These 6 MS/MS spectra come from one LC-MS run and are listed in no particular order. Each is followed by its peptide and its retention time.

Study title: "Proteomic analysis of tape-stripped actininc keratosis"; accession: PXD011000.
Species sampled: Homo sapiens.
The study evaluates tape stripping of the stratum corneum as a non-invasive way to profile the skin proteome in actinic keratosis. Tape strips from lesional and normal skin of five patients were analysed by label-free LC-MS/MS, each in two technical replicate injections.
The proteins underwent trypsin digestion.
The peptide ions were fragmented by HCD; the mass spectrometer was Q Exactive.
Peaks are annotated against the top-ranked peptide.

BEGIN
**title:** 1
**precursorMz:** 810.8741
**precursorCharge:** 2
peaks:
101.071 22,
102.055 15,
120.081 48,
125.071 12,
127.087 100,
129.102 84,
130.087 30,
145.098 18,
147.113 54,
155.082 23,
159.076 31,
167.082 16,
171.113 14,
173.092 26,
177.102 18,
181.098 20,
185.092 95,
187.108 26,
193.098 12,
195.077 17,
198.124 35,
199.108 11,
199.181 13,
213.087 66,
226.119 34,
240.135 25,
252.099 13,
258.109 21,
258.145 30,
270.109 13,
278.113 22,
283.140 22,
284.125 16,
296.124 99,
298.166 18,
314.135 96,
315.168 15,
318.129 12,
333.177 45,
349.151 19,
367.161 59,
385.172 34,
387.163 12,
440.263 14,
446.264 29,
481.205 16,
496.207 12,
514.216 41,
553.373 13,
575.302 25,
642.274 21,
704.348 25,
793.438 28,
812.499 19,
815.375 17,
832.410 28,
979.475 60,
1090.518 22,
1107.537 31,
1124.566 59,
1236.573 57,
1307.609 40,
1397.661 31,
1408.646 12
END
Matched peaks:
y1 +K	147.11
y2 +E(cam)	333.18
y3 +L	446.26
y4 +E	575.30
y5 +E	704.35
y6 +Q	832.41
y7 +F	979.48
y8 +Q	1107.54
y9 +E	1236.57
y10 +A	1307.61
y11 +T	1408.65
b2 +DP	213.09
b3 +T	314.14
b4 +A	385.17
b5 +E	514.22
b6 +Q	642.27
y1-H2O	129.10
y1-NH3	130.09
y2-H2O	315.17
y6-NH3	815.38
y8-NH3	1090.52
b2-H2O	195.08
b3-H2O	296.12
b4-H2O	367.16
b5-H2O	496.21
a2	185.09
internal-TA-CO	145.10
internal-TA-H2O	155.08
internal-PT-CO	171.11
internal-TA	173.09
internal-PT-H2O	181.10
internal-PT	199.11
internal-EQ	258.11
imm(Q)	101.07
imm(E)	102.06
imm(F)	120.08
Leading candidate: DPTAEQFQEELE(cam)K
Confidence: probable, 90%
Retention time: 87.8 min

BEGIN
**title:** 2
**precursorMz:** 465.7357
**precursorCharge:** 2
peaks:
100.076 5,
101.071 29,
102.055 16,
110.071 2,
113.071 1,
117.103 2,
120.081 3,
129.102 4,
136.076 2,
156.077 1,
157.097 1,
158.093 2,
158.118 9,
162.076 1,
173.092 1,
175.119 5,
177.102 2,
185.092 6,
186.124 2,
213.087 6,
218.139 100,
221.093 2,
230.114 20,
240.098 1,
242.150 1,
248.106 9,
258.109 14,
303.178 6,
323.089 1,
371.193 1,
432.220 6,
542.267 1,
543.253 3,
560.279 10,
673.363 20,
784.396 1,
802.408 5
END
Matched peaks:
y1 +R	175.12
y3 +GA	303.18
y4 +E	432.22
y5 +Q	560.28
y6 +L	673.36
y7 +E	802.41
b2 +(cam)-AE	258.11
b3 +L	371.19
y1-NH3	158.09
y5-H2O	542.27
y5-NH3	543.25
y7-H2O	784.40
b2-H2O	240.10
a1	101.07
a2	230.11
internal-LQ	242.15
imm(E)	102.06
Leading candidate: (cam)-AELQEGAR
Confidence: probable, 85%
Also possible: none of these (unlikely, 15%)
Retention time: 34.4 min

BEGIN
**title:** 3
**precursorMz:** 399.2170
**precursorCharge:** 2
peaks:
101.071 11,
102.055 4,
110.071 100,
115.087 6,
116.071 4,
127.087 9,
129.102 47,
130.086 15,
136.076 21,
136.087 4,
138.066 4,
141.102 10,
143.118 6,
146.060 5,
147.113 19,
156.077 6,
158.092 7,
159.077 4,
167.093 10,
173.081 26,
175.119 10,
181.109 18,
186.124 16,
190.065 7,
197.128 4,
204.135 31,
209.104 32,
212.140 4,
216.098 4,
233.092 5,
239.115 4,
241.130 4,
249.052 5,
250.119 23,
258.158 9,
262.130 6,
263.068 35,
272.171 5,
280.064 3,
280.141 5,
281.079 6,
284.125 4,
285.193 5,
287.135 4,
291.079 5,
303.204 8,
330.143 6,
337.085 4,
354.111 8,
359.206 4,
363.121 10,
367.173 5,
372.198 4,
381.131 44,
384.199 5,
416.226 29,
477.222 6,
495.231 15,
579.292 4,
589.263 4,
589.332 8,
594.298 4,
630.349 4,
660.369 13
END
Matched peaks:
y1 +K	147.11
y2 +G	204.14
y3 +V	303.20
y6 +ASQ	589.33
y7 +A	660.37
b2 +HA	209.10
b3 +A	280.14
b4 +S	367.17
b5 +Q	495.23
b6 +V	594.30
y1-H2O	129.10
y1-NH3	130.09
y2-H2O	186.12
y3-H2O	285.19
b3-H2O	262.13
b5-H2O	477.22
b5-H2O^2	239.12
a2	181.11
internal-ASQ	287.14
imm(Q)	101.07
imm(H)	110.07
Leading candidate: HAASQVGK
Confidence: confident, 99%
Retention time: 20.8 min

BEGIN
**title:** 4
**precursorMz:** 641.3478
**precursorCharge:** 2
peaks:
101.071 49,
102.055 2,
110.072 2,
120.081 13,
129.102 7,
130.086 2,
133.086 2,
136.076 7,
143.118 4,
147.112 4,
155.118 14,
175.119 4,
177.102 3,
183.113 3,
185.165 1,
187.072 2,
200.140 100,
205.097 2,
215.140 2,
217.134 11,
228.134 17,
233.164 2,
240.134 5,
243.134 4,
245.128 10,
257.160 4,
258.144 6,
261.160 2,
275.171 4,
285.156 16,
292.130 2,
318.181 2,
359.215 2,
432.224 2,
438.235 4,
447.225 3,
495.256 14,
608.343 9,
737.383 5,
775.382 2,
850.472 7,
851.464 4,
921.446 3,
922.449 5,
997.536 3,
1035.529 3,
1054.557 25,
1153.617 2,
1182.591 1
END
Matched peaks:
y1 +K	147.11
y2 +Q	275.17
y3 +Y	438.24
y4 +G	495.26
y5 +I	608.34
y6 +E	737.38
y7 +L	850.47
y8 +F	997.54
y9 +G	1054.56
y10 +V	1153.62
b2 +(cam)-AV	228.13
b3 +G	285.16
b4 +F	432.22
y1-H2O	129.10
y1-NH3	130.09
y2-NH3	258.14
a1	101.07
a2	200.14
a3	257.16
internal-GF-CO	177.10
internal-GF	205.10
internal-LE-CO	215.14
internal-FL-CO	233.16
internal-LE	243.13
internal-FL	261.16
internal-YQ	292.13
internal-GFL	318.18
internal-GFLE	447.23
imm(E)	102.06
imm(F)	120.08
imm(Y)	136.08
Leading candidate: (cam)-AVGFLEIGYQK
Confidence: probable, 85%
Also possible: none of these (unlikely, 15%)
Retention time: 108.2 min

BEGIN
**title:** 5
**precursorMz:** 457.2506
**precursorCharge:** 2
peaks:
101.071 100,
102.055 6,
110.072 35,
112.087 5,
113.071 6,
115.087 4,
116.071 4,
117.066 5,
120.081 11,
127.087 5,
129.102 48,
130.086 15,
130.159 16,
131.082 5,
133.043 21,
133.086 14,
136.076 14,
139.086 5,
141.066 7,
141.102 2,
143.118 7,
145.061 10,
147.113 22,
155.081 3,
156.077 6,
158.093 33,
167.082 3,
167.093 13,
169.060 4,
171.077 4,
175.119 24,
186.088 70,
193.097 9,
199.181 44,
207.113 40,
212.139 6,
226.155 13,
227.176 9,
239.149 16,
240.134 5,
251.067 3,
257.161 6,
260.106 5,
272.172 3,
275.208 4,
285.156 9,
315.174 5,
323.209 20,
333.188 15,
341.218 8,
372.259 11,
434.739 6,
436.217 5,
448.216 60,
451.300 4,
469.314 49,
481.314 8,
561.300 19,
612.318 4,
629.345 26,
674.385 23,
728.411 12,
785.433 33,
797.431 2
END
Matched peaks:
y1 +K	147.11
y2 +K	275.21
y3 +P	372.26
y4 +P	469.31
y5 +C(cam)	629.35
y5^2	315.17
y6 +V	728.41
y7 +G	785.43
b2 +(cam)-AG	186.09
b3 +V	285.16
y1-H2O	129.10
y1-NH3	130.09
y4-H2O	451.30
y5-NH3	612.32
a1	101.07
a2	158.09
a3	257.16
internal-PPK	323.21
imm(C(cam))	133.04
Leading candidate: (cam)-AGVC(cam)PPKK
Confidence: probable, 85%
Also possible: none of these (unlikely, 15%)
Retention time: 33.8 min

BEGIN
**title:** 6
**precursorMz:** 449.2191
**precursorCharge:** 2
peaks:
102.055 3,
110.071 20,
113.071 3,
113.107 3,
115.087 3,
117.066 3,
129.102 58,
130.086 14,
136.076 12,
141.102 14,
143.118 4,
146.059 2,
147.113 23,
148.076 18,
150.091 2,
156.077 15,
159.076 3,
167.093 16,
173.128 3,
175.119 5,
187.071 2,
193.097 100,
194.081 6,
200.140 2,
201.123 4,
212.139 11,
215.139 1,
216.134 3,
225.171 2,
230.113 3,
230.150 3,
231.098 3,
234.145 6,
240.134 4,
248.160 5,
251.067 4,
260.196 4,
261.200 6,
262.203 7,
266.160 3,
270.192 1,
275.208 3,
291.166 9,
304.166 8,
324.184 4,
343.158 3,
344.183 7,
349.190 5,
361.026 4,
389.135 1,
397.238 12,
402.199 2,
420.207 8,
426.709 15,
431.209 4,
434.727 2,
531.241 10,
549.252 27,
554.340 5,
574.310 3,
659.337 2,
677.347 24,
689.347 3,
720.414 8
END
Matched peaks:
y1 +K	147.11
y2 +S	234.15
y3 +G	291.17
y4 +E	420.21
y5 +E	549.25
y6 +K	677.35
b2 +(cam)-YK	349.19
y1-H2O	129.10
y1-NH3	130.09
y2-H2O	216.13
y4-H2O	402.20
y5-H2O	531.24
y6-H2O	659.34
a1	193.10
internal-EG-CO	159.08
internal-EG	187.07
imm(E)	102.06
imm(Y)	136.08
Leading candidate: (cam)-YKEEGSK
Confidence: probable, 90%
Retention time: 18.9 min